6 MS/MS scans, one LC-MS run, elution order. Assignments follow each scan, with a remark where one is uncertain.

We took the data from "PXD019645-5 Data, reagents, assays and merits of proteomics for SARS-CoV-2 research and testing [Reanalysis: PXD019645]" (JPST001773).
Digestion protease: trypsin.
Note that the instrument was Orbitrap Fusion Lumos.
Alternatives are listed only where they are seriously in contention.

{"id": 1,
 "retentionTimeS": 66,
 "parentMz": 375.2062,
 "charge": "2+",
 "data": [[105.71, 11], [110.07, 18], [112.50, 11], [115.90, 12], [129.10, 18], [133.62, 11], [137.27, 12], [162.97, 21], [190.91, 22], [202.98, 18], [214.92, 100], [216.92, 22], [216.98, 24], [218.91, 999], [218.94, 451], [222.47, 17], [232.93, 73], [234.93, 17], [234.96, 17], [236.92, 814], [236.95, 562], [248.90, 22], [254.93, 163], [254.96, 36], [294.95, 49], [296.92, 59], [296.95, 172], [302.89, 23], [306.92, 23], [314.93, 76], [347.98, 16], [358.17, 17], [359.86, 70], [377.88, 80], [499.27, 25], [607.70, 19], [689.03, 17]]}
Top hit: no peptide assigned
Neutral mass: 748.398 Da

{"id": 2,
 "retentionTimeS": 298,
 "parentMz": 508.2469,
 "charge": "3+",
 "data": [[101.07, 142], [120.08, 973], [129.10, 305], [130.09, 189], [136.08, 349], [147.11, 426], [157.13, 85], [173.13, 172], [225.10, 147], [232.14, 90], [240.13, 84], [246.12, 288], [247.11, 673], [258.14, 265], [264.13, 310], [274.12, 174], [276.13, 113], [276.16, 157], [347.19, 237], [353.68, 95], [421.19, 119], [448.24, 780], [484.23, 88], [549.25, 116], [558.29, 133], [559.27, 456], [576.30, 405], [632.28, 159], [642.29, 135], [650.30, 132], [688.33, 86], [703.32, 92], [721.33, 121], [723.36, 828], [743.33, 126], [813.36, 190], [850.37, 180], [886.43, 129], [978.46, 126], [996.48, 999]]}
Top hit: not identified
Neutral mass: 1521.719 Da

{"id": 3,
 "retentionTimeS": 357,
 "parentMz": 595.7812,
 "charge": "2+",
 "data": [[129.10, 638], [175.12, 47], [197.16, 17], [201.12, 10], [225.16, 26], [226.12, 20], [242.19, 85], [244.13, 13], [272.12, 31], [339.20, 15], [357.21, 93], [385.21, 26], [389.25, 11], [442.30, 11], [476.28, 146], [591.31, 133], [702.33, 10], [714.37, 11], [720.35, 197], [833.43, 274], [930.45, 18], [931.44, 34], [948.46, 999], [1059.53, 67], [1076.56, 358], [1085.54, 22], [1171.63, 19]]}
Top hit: unidentified
Neutral mass: 1189.548 Da
Part of the spectrum fits: LKDLEDSTLR (2+), giving y1+ 175.12, b2+ 242.19, b3+ 357.21, y3+ 389.25, y4+ 476.28, y5+ 591.31, b6+ 714.37, y6+ 720.35, y7+ 833.43, y8+ 948.46, y9+ 1076.56

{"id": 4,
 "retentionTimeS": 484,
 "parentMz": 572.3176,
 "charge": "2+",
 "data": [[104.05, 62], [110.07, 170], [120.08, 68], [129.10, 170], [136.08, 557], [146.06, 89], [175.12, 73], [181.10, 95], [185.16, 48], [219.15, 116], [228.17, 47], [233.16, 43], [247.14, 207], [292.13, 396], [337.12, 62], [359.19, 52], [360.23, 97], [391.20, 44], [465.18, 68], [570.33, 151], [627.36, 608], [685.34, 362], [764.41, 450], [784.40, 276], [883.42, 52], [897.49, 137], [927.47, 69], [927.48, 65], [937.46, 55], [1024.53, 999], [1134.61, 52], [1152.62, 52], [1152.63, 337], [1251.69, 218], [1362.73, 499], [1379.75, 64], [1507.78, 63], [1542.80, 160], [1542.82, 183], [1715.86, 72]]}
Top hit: VFIVGGANPNR
Estimated confidence: likely, 80%
Neutral mass: 1142.621 Da
Fragment assignments:
120.08: imm F
175.12: y1+
219.15: a2+
247.14: b2+
360.23: b3+
685.34: y7+
784.40: y8+
897.49: y9+

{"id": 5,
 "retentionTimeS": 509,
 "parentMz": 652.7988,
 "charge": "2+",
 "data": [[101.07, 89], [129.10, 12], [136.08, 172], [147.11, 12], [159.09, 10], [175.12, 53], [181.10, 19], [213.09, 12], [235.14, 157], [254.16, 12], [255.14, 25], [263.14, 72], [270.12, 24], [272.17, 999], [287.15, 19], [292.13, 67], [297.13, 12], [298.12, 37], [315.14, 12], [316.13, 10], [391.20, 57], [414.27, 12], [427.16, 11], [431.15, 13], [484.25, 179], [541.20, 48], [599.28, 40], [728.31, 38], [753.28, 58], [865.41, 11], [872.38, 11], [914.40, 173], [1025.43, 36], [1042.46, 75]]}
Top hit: unknown
Neutral mass: 1303.583 Da

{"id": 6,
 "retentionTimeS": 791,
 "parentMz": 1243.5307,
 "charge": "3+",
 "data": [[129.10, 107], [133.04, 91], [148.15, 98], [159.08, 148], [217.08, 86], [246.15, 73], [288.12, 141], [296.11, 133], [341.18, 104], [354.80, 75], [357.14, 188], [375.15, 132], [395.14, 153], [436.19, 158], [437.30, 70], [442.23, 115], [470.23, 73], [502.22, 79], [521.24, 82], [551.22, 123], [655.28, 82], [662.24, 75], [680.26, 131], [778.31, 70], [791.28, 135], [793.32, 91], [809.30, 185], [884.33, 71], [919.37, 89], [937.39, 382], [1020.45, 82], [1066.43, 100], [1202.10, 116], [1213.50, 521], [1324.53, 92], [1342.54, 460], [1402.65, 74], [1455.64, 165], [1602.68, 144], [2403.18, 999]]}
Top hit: unidentified
Neutral mass: 3727.570 Da
Part of the spectrum fits: TGESLC(+57.02)YAFIEFEKEEDC(+57.02)EK (2+), giving b2+ 159.08, b3+ 288.12, b4+ 375.15, y3+ 436.19, y4+ 551.22, y5+ 680.26, y6+ 809.30, y7+ 937.39, y9+ 1213.50, y10+ 1342.54, y11+ 1455.64